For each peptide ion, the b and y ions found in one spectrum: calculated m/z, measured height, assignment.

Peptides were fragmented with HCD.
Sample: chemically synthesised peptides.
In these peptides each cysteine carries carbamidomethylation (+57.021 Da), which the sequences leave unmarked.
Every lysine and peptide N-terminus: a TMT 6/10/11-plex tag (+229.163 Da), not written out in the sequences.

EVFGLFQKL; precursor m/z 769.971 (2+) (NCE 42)
359.213 100 b1
458.281 39 b2
489.360 18 y2
605.350 14 b3
617.418 10 y3
662.371 29 b4
704.424 1 b8^2
764.487 12 y4
775.455 18 b5
877.571 2 y5
922.524 8 b6
934.592 7 y6
1050.582 4 b7
1081.661 5 y7
1180.729 3 y8

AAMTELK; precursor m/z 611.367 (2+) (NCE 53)
301.207 100 b1
372.244 90 b2
376.276 26 y1
489.360 13 y2
503.285 38 b3
604.333 17 b4
618.402 4 y3
719.450 3 y4
733.375 7 b5
850.491 2 y5

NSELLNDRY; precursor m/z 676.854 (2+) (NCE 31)
182.081 4 y1
338.182 90 y2
344.213 22 b1
431.245 10 b2
453.209 4 y3
560.288 53 b3
567.252 7 y4
586.317 50 b8^2
673.372 84 b4
680.336 11 y5
786.456 55 b5
793.420 28 y6
900.499 25 b6
922.463 10 y7
1009.495 32 y8
1015.526 100 b7

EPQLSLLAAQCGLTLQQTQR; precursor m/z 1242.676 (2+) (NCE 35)
175.119 13 y1
303.178 4 y2
359.213 100 b1
404.225 5 y3
456.266 5 b2
532.284 8 y4
584.324 27 b3
660.342 10 y5
697.408 24 b4
773.426 9 y6
784.440 30 b5
874.474 12 y7
897.524 29 b6
987.558 4 y8
1010.608 34 b7
1044.580 13 y9
1063.573 8 y19^2
1081.646 24 b8
1152.683 14 b9
1204.610 19 y10
1280.741 6 b10
1332.669 21 y11
1403.706 33 y12
1440.772 3 b11
1474.743 43 y13
1497.793 3 b12
1587.827 23 y14
1610.877 4 b13
1700.911 8 y15
1711.925 3 b14
1787.943 22 y16
1901.027 6 y17

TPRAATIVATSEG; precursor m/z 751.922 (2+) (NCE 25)
205.082 7 y2
292.114 13 y3
331.218 12 b1
393.162 13 y4
464.199 6 y5
470.793 8 b7^2
520.327 24 b8^2
555.845 28 b9^2
563.267 3 y6
606.369 53 b10^2
649.885 42 b11^2
714.406 100 b12^2
940.578 7 b7
1039.646 13 b8
1110.683 14 b9
1172.627 9 y12
1211.731 10 b10
1298.763 3 b11

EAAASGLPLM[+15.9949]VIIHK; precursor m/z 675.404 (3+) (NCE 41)
257.171 26 y2^2
313.713 6 y3^2
359.213 8 b1
370.255 3 y4^2
376.276 63 y1
419.789 1 y5^2
430.250 12 b2
493.307 2 y6^2
501.287 20 b3
513.335 79 y2
572.324 19 b4
598.375 2 y8^2
626.419 43 y3
659.356 17 b5
716.378 100 b6
739.503 21 y4
829.462 99 b7
838.571 10 y5
926.514 2 b8
985.607 1 y6
1039.599 6 b9
1186.634 2 b10